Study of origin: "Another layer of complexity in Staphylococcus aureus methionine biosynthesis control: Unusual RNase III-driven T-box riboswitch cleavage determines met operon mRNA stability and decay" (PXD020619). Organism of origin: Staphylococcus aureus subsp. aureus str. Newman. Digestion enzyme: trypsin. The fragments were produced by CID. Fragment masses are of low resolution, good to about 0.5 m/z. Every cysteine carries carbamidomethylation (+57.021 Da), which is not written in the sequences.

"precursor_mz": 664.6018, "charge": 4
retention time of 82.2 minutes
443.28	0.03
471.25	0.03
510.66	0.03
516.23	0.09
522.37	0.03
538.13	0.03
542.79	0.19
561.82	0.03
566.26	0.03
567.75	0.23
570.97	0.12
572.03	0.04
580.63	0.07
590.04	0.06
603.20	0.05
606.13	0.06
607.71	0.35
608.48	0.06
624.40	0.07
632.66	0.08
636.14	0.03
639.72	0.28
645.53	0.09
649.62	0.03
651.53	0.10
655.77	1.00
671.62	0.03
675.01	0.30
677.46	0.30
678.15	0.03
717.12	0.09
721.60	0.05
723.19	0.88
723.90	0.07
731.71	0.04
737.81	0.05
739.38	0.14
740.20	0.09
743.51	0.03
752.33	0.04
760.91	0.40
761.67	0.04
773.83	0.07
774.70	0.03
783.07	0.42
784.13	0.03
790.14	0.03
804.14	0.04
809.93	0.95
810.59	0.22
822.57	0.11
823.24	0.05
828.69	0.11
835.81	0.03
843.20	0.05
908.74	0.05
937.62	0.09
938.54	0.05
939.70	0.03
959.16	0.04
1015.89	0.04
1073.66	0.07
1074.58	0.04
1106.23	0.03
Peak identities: 471.25 (b4-H2O) | 567.75 (y10^2 or y15^3) | 624.40 (y11^2) | 639.72 (y17^3) | 645.53 (b11-H2O^2) | 675.01 (y12^2) | 677.46 (y18^3) | 723.19 (y19^3) | 739.38 (b6 or y13^2) | 760.91 (y20^3) | 783.07 (y14^2) | 809.93 (y21^3) | 822.57 (b7-H2O) | 937.62 (b8-H2O) | 938.54 (b8-H2O iso1) | 959.16 (y17^2)
Best candidate: EVFIHLTDK(+8.01)SETIR(+10.01)PELSNASDK(+8.01) (99%)
Chemical formula: C96[13C]18H185N23[15N]8O40
Theoretical neutral mass: 2654.3762 Da
Intensity explained: 52%
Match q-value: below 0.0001
Protein: HTH-type transcriptional regulator MgrA (mgrA, P0C1S0)
Location: 93-115
Organism: Staphylococcus aureus